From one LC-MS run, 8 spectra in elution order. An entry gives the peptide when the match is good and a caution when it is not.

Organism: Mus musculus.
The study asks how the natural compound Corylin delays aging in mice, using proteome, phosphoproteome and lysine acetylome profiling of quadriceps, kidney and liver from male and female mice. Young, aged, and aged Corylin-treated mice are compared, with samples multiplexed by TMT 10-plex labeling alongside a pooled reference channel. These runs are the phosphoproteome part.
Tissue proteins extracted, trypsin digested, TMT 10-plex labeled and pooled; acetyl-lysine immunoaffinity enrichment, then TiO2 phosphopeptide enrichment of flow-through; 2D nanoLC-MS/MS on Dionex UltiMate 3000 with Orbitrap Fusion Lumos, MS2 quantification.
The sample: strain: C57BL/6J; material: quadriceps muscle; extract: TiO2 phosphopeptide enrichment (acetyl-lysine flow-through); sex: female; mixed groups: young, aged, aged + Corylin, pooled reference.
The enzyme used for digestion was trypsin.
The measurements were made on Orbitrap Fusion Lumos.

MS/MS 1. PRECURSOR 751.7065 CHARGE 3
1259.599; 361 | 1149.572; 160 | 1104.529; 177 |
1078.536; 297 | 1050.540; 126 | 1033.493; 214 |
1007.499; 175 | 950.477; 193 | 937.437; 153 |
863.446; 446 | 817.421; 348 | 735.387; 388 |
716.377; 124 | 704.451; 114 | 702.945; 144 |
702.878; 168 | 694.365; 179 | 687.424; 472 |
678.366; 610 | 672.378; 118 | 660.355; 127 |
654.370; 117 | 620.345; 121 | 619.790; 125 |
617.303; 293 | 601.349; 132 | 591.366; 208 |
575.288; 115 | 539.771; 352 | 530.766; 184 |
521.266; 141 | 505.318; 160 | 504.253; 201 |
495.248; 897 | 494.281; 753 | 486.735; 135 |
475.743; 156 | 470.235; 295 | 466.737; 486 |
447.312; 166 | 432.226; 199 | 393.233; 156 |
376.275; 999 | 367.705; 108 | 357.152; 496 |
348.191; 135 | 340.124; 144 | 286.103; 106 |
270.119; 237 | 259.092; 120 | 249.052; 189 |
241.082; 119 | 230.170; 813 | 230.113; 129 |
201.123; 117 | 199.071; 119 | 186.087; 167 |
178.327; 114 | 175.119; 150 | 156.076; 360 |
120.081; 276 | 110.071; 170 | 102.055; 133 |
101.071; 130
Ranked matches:
#1 [TMT6plex]-YTPSGQSGAAASESLFISNH, probability 99%
Elemental formula: C95[13C]4H150N25[15N]O34
Precursor neutral mass: 2252.098 Da
Termini: one end was not made by the enzyme
What each peak is: 101.071 [immonium Q], 102.055 [immonium E], 110.071 [immonium H], 120.081 [immonium F], 156.076 [y1], 230.113 [int AAS], 230.170 [whole tag], 270.119 [y2], 340.124 [y3-NH3], 348.191 [int SLF], 357.152 [y3], 393.233 [b1], 470.235 [y4], 494.281 [b2], 617.303 [y5], 660.355 [b4-H2O], 678.366 [b4], 735.387 [b5], 817.421 [y7], 863.446 [b6], 950.477 [b7], 1007.499 [b8], 1033.493 [y9], 1050.540 [a9], 1078.536 [b9], 1104.529 [y10], 1149.572 [b10]

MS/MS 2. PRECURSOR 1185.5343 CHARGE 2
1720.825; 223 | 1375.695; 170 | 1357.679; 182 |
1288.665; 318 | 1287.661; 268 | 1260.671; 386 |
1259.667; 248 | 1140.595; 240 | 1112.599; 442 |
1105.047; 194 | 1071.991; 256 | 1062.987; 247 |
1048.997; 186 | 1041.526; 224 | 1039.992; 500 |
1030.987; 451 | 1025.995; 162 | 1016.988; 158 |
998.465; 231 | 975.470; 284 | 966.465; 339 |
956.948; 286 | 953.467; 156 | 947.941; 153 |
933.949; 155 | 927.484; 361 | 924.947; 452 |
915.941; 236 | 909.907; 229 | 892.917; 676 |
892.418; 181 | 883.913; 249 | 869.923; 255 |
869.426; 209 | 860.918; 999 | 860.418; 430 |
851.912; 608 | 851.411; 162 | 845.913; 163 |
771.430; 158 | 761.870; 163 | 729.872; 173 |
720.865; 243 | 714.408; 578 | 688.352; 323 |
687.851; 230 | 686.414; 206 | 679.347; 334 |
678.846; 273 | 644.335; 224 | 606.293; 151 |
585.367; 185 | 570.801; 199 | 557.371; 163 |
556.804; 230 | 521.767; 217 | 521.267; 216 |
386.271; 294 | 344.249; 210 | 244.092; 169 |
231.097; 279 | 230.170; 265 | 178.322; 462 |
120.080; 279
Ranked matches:
#1 [TMT6plex]-RAGAEGSS[Phospho]NVFSM[Oxidation]FDQTQI, probability 55%
#2 [TMT6plex]-RAGAEGS[Phospho]SNVFSM[Oxidation]FDQTQI, probability 45%
Precursor neutral mass: 2369.054 Da
What each peak is, taking the likeliest candidate: 120.080 [immonium F], 230.170 [whole tag], 386.271 [b1], 521.267 [b9-H3PO4++], 521.767 [b9-H3PO4++ isotope], 557.371 [a4], 570.801 [b10-H3PO4++], 585.367 [b4], 644.335 [b11-H3PO4++], 686.414 [a5], 687.851 [b12-H3PO4++], 688.352 [b12-H3PO4++ isotope], 714.408 [b5], 771.430 [b6], 892.418 [b15-H3PO4++], 927.484 [b8-H3PO4], 1041.526 [b9-H3PO4], 1140.595 [b10-H3PO4], 1287.661 [b11-H3PO4], 1288.665 [b11-H3PO4 isotope]

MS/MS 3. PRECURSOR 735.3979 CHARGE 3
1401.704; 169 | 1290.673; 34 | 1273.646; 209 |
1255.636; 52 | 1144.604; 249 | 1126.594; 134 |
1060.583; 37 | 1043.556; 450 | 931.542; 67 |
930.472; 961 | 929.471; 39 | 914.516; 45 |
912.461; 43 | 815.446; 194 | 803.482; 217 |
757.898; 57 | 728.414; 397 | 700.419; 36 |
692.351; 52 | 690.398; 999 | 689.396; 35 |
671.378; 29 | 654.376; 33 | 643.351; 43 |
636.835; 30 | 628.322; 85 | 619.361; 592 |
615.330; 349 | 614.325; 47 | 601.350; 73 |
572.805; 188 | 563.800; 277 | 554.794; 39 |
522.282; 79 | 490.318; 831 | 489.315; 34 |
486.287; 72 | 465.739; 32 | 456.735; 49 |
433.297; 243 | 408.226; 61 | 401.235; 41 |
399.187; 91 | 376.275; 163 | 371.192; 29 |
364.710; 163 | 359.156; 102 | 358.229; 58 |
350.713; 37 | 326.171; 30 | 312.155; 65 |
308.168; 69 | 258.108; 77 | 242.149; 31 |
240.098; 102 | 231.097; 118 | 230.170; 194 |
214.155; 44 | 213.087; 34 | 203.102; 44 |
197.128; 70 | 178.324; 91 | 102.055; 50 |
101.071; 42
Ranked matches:
#1 [TMT6plex]-QQEISDLTEQIAEGGK[TMT6plex], probability 99%
Elemental formula: C88[13C]8H160N22[15N]2O34
Precursor neutral mass: 2203.172 Da
Termini: one end was not made by the enzyme
What each peak is: 101.071 [immonium Q], 102.055 [immonium E], 203.102 [int TE-CO], 213.087 [int TE-H2O], 214.155 [int QI-CO], 230.170 [whole tag], 231.097 [int TE], 240.098 [int QE-H2O], 242.149 [int QI], 258.108 [int QE], 358.229 [b1], 359.156 [int TEQ], 371.192 [int QEI], 376.275 [y1], 433.297 [y2], 486.287 [b2], 490.318 [y3], 522.282 [y8-NH3++], 572.805 [y9-NH3++], 601.350 [y4-H2O], 615.330 [b3], 619.361 [y4], 690.398 [y5], 700.419 [a4], 728.414 [b4], 803.482 [y6], 815.446 [b5], 912.461 [b6-H2O], 914.516 [y7-NH3], 930.472 [b6], 931.542 [y7], 1043.556 [b7], 1060.583 [y8], 1126.594 [b8-H2O], 1144.604 [b8], 1255.636 [b9-H2O], 1273.646 [b9], 1401.704 [b10]

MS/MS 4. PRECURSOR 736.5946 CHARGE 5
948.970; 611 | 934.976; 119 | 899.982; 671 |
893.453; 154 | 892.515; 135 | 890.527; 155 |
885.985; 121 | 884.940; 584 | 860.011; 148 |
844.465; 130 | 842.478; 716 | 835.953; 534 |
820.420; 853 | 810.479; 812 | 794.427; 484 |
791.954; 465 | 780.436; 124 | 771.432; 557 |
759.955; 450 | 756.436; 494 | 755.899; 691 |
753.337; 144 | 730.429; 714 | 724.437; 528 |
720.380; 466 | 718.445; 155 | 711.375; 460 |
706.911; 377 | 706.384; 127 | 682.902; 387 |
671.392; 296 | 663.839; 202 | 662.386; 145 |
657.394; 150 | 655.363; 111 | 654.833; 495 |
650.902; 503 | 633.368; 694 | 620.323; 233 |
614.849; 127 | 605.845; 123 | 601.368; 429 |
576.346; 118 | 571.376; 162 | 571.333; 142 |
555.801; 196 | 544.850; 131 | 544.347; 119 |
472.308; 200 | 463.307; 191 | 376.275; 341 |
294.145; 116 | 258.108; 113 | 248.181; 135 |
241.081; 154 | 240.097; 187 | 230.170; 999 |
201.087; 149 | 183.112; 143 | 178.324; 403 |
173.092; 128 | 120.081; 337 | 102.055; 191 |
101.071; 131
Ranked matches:
#1 [TMT6plex]-LS[Phospho]QDK[TMT6plex]Q[Deamidated]SLAEEQVTAFVNK[TMT6plex]PSM[Oxidation]SK[TMT6plex], probability 90%
Elemental formula: C146[13C]16H269N34[15N]4O53PS
Precursor neutral mass: 3677.937 Da
What each peak is: 101.071 [immonium Q], 102.055 [immonium E], 120.081 [immonium F], 173.092 [int TA], 201.087 [int AE], 230.170 [whole tag], 240.097 [int EQ-H2O], 258.108 [int EQ], 376.275 [y1], 463.307 [y2], 472.308 [int NK[TMT6plex]], 544.347 [y6-CH4SO++], 544.850 [y6-CH4SO++ isotope], 555.801 [b5++], 571.333 [b6-H3PO4++], 571.376 [int VNK[TMT6plex]], 576.346 [y6++], 601.368 [y7-CH4SO++], 614.849 [b7-H3PO4++], 620.323 [b6++], 633.368 [y7++], 650.902 [y8-CH4SO++], 654.833 [b7-H2O++], 655.363 [b4-H3PO4], 663.839 [b7++], 671.392 [b8-H3PO4++], 682.902 [y8++], 706.911 [b9-H3PO4++], 711.375 [b8-H2O++], 718.445 [int FVNK[TMT6plex]], 720.380 [b8++], 724.437 [y9-CH4SO++], 730.429 [y5-CH4SO], 753.337 [b4], 755.899 [b9++], 756.436 [y9++], 759.955 [y10-CH4SO++], 771.432 [b10-H3PO4++], 791.954 [y10++], 794.427 [y5], 810.479 [y11-CH4SO++], 820.420 [b10++], 835.953 [b11-H3PO4++], 842.478 [y11++], 884.940 [b11++], 899.982 [b12-H3PO4++], 948.970 [b12++]

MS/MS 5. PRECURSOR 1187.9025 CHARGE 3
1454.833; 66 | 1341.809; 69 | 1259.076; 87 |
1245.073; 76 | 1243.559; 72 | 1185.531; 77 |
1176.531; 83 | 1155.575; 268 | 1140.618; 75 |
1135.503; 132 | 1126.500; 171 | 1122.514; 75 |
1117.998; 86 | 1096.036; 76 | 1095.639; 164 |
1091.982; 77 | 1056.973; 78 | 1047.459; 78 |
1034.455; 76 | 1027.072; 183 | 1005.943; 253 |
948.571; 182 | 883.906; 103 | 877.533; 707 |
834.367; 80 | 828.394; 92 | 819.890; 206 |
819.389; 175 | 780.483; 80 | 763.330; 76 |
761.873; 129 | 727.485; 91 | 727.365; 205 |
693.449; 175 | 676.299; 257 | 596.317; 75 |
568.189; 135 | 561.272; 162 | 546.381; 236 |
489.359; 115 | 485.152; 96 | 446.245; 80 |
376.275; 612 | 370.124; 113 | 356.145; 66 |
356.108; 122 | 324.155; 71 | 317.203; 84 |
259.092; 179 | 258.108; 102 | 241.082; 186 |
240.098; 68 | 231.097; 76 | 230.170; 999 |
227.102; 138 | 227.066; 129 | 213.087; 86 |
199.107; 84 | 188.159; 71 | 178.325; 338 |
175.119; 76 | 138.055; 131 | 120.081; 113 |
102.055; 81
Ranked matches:
#1 [TMT6plex]-SEDDSAK[TMT6plex]FDS[Phospho]NEEDTASVFAPSFGLK[TMT6plex] via the M+1 peak, probability 55%
#2 [TMT6plex]-SEDDSAK[TMT6plex]FDSN[Deamidated]EEDT[Phospho]ASVFAPSFGLK[TMT6plex], probability 40%
Precursor neutral mass: 3560.686 Da (M+1 peak)
What each peak is, taking the likeliest candidate: 102.055 [immonium E], 120.081 [immonium F], 230.170 [whole tag], 317.203 [b1], 376.275 [y1], 446.245 [b2], 489.359 [y2], 546.381 [y3], 561.272 [b3], 596.317 [b7++], 676.299 [b4], 693.449 [y4], 727.365 [b9++], 761.873 [b10-H3PO4++], 763.330 [b5], 780.483 [y5], 834.367 [b6], 877.533 [y6], 948.571 [y7], 1095.639 [y8], 1176.531 [y19-H2O++], 1185.531 [y19++]

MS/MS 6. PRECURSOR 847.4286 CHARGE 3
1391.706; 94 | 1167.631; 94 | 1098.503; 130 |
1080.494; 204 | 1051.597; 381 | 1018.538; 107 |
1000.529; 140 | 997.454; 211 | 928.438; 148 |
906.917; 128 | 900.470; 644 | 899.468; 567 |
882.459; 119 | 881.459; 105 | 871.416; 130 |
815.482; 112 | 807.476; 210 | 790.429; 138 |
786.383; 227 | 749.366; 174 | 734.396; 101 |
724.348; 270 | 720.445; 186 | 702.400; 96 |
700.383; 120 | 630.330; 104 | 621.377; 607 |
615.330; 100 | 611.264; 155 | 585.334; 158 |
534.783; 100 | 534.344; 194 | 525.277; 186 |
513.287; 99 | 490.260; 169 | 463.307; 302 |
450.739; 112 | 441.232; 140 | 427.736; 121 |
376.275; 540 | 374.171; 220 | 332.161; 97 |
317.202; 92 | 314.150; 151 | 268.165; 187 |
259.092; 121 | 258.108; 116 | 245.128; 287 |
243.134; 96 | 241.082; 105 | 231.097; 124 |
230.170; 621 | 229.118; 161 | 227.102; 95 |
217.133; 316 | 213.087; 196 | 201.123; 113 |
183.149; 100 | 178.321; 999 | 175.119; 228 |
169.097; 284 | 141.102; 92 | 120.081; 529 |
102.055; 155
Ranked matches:
#1 [TMT6plex]-S[Phospho]VDIFGSTPFQ[Deamidated]PFSVSASK[TMT6plex], probability 75%
#2 [TMT6plex]-S[Phospho]VDIFGSTPFQPFSVSASK[TMT6plex] via the M+1 peak, probability 15%
Precursor neutral mass: 2539.264 Da
What each peak is, taking the likeliest candidate: 120.081 [immonium F], 230.170 [whole tag], 314.150 [int PFS-H2O], 332.161 [int PFS], 374.171 [int PFQ[Deamidated]], 376.275 [y1], 463.307 [y2], 513.287 [b3-H3PO4], 534.344 [y3], 611.264 [b3], 621.377 [y4], 720.445 [y5], 724.348 [b4], 807.476 [y6], 871.416 [b5], 928.438 [b6], 997.454 [b7-H2O], 1018.538 [b8-H3PO4], 1051.597 [y8], 1098.503 [b8-H2O], 1391.706 [b11-H3PO4]

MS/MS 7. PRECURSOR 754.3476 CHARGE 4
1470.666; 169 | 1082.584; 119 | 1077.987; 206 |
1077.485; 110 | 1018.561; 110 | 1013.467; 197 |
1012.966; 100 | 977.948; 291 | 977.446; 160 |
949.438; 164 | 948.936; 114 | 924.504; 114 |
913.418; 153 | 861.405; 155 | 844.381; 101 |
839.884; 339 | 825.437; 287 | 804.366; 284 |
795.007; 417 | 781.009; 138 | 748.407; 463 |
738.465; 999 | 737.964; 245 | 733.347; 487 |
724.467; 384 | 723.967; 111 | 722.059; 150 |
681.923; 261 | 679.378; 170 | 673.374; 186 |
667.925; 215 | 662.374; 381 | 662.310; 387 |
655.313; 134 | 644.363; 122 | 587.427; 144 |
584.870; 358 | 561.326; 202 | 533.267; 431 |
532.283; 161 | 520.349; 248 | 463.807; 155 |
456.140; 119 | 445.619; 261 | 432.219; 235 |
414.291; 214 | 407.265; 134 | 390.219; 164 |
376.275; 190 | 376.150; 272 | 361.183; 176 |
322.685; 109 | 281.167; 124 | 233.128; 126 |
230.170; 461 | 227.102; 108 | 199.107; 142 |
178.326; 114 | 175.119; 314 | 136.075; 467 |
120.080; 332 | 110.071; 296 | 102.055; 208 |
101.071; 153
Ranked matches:
#1 [TMT6plex]-AIM[Oxidation]TYVSC[Methylthio]FYHAFAGAEQAETAAN[Deamidated]R, probability 95%
Elemental formula: C129[13C]4H197N32[15N]O41S3
Precursor neutral mass: 3013.361 Da
What each peak is: 101.071 [immonium Q], 102.055 [immonium E], 110.071 [immonium H], 120.080 [immonium F], 136.075 [immonium Y], 175.119 [y1], 230.170 [whole tag], 361.183 [y3], 414.291 [b2], 432.219 [y4], 533.267 [y5], 561.326 [b3], 644.363 [b4-H2O], 662.310 [y6], 662.374 [b4], 733.347 [y7], 804.366 [b11++], 825.437 [b5], 839.884 [b12++], 844.381 [y8-NH3], 861.405 [y8], 913.418 [b13++], 924.504 [b6], 948.936 [b14++], 949.438 [b14++ isotope], 977.446 [b15++], 977.948 [b15++ isotope], 1012.966 [b16++], 1013.467 [b16++ isotope], 1077.485 [b17++], 1077.987 [b17++ isotope], 1470.666 [b10]

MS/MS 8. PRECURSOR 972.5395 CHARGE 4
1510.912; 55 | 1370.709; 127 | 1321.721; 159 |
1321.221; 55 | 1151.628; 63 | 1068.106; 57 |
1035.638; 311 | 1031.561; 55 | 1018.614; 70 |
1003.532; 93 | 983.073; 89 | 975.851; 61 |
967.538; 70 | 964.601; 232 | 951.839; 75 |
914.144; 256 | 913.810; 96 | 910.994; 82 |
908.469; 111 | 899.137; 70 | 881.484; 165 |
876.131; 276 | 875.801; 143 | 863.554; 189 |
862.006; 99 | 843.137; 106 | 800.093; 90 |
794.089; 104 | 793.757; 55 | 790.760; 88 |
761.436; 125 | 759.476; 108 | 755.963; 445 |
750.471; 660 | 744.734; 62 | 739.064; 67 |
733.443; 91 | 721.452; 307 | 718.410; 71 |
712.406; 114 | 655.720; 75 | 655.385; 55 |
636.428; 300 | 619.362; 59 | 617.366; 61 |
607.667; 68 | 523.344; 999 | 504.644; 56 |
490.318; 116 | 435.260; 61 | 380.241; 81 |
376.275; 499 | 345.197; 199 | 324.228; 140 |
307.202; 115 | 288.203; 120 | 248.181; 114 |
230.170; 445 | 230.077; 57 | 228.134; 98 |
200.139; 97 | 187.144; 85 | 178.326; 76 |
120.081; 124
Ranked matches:
#1 [TMT6plex]-DGK[TMT6plex]PLK[TMT6plex]DS[Phospho]PN[Deamidated]IQTSFLDNIATLNIFK[TMT6plex], probability 90%
Elemental formula: C162[13C]16H289N36[15N]4O53P
Precursor neutral mass: 3886.129 Da
What each peak is: 120.081 [immonium F], 200.139 [int NI-CO], 228.134 [int NI], 230.077 [int DN], 230.170 [whole tag], 345.197 [b1], 376.275 [y1], 380.241 [b3++], 523.344 [y2], 607.667 [b10+++], 636.428 [y3], 721.452 [b7++], 733.443 [y4-NH3], 750.471 [y4], 755.963 [b8-H3PO4++], 759.476 [b3], 862.006 [b10-H3PO4++], 863.554 [y5], 875.801 [b17+++], 876.131 [b17+++ isotope], 910.994 [b10++], 913.810 [b18+++], 914.144 [b18+++ isotope], 964.601 [y6], 967.538 [b11++], 1018.614 [y7-NH3], 1031.561 [b12++], 1035.638 [y7], 1321.221 [b18-H3PO4++], 1321.721 [b18-H3PO4++ isotope], 1510.912 [b8-H3PO4]